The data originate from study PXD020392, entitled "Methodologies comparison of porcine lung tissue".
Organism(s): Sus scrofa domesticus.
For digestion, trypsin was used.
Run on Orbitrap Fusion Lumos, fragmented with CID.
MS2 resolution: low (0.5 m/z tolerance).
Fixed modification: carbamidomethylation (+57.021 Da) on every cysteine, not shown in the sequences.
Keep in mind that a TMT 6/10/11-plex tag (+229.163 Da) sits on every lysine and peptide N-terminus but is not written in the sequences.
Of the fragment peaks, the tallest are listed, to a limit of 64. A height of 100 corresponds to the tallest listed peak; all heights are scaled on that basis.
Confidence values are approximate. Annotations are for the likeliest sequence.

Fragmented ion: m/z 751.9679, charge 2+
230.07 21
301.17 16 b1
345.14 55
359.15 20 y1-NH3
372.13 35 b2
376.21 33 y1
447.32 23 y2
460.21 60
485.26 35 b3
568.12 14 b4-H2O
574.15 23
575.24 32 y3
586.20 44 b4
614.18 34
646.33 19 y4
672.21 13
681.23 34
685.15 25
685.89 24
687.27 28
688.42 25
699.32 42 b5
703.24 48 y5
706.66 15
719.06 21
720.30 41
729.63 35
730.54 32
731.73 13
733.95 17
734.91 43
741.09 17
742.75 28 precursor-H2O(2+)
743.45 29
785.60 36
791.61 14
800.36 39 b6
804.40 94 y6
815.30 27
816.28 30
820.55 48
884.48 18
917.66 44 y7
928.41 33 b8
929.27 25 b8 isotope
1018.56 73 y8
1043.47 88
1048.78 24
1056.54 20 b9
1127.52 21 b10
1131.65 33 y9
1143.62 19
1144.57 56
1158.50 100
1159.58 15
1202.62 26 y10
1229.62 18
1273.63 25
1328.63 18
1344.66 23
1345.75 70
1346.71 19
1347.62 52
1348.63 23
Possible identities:
#1 AALTITGAQAK | 0.99
Modified residues: only the fixed ones; Elemental formula: C61[13C]8H121N15[15N]2O19; Bond coverage: 10 of 10; Observed mass: 1501.921 Da